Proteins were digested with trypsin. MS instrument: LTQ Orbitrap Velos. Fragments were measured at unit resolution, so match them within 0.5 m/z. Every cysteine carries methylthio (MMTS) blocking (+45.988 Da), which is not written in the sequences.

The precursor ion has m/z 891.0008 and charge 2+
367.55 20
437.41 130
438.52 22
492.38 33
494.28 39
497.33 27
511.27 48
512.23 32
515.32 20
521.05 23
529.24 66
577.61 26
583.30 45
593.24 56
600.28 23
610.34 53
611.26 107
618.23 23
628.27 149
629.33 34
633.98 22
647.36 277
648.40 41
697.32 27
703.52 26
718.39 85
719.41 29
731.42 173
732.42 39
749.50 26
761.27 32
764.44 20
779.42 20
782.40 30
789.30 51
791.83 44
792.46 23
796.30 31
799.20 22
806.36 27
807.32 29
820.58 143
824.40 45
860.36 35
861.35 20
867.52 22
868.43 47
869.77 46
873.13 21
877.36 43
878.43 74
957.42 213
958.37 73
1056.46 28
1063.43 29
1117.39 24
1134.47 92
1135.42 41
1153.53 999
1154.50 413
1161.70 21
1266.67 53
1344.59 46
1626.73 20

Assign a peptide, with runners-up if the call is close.
VVSNDLPVAPAAPLPALH (very high, 99%)

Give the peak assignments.
y12	1153.53
y12 iso1	1154.50
y6	647.36
y10	957.42
b6	628.27
y4	437.41
b6-NH3	611.26
b12	1134.47
y7	718.39
b9-NH3	878.43
y10 iso1	958.37
b6-H2O	610.34
y13	1266.67
y8	789.30
y9-H2O	868.43
b14	1344.59
b8	824.40
y16²⁺	791.83
b9-H2O	877.36
b12 iso1	1135.42
y6 iso1	648.40
a8	796.30
y7 iso1	719.41
b8-NH3	807.32
b11	1063.43
y11	1056.46
a7	697.32
b5-H2O	497.33
b8-H2O	806.36
b12-NH3	1117.39
a6	600.28
y4 iso1	438.52
y13²⁺	633.98
b5	515.32

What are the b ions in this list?
b5, b6, b8, b11, b12 and b14.